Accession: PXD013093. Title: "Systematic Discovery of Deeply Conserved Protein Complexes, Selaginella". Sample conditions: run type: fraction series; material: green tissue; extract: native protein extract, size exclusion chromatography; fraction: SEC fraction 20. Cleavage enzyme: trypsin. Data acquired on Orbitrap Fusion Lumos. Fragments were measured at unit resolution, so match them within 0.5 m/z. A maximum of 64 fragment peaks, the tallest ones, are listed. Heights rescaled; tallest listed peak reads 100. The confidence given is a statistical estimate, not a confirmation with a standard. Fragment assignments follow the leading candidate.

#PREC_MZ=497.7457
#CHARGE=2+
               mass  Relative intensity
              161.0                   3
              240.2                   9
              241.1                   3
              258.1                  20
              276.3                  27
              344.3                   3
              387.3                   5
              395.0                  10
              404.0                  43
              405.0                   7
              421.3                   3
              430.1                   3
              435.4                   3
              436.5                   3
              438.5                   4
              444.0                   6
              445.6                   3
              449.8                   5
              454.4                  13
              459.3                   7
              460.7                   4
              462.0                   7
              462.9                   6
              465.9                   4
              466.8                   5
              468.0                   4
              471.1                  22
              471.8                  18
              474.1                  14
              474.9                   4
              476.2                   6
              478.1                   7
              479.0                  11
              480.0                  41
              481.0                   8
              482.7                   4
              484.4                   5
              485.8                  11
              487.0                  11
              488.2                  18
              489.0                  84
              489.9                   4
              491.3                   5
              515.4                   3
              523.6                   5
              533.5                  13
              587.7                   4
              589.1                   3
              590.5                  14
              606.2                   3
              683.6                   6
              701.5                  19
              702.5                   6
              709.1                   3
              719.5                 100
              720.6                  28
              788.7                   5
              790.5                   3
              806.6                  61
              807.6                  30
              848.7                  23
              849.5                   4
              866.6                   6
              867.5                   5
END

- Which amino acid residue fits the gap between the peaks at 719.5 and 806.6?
  Gap of 87.1 observed, consistent with residue mass 87.0 for serine (S).

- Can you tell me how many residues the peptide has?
  Length: 8 residues.

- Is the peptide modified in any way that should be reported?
  Modifications to report: none.

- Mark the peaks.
  y4+ at 533.5 | y5+ at 719.5 | y6+ at 806.6 | y6++ at 404.0 | y7++ at 454.4 | b5+ at 590.5 | b7+ at 848.7 | y3-H2O+ at 387.3 | y4-H2O+ at 515.4 | y6-H2O++ at 395.0 | b3+ or y2+ at 276.3 | b6-H2O+ or y5-H2O+ at 701.5 | parent-H2O++ at 489.0 | y5+ isotope at 720.6 | y6+ isotope at 807.6

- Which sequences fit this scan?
  1) STSWKEEK (0.99)

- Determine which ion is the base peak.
  m/z 719.5 is y5+: the last 5 residues (WKEEK), charge 1+.

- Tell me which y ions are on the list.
  y4, y5, y6 and y7.